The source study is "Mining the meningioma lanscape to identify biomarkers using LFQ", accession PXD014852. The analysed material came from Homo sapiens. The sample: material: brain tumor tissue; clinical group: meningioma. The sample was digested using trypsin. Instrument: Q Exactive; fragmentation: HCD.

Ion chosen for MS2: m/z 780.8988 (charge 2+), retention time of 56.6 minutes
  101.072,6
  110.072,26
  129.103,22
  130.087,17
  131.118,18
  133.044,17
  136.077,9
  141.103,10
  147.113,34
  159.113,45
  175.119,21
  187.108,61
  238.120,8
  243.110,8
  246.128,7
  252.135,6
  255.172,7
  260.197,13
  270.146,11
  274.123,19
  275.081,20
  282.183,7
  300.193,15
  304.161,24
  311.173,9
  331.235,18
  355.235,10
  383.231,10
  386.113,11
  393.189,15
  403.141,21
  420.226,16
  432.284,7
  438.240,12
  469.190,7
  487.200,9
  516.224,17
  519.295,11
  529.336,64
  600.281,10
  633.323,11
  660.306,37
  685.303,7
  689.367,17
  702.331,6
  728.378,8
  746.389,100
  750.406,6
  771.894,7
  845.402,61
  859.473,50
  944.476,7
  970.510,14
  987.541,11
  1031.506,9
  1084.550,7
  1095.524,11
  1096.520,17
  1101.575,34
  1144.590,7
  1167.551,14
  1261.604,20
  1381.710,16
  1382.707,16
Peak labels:
mz,ion
101.07,Imm-Q
129.10,y1-18
130.09,y1-17
133.04,Imm-C(cam)
147.11,y1
159.11,a2
187.11,b2
243.11,int(NQ)
246.13,int(IC[+57.0215]-28)
252.14,int(PTA-18)
260.20,y2
270.15,int(PTA)
274.12,int(IC[+57.0215])
275.08,int(C[+57.0215]N)
282.18,b3-18
300.19,b3
331.24,y3
383.23,int(PTAI)
403.14,int(C[+57.0215]NQ)
432.28,y4
516.22,int(IC[+57.0215]NQ)
529.34,y5
685.30,b6-17
689.37,y6
702.33,b6
728.38,y7-18
746.39,y7
771.89,precursor-18^2
859.47,y8
970.51,y9-17
1084.55,y10-17
1101.58,y10
1261.60,y11
Best hit: SVIC[+57.0215]NQLGC[+57.0215]PTAIK
Match probability: 99%
Other candidates: none found
Elemental formula: C65H113N19O21S2 | Theoretical neutral mass: 1559.7800 Da | Source protein: Scavenger receptor cysteine-rich type 1 protein M130 (CD163, Q86VB7) | Position in protein: 86-99 | Taxon: Homo sapiens | Peptide ends: one end was not made by the enzyme | Order not fixed by the main ion series: S1-V2, N5-Q6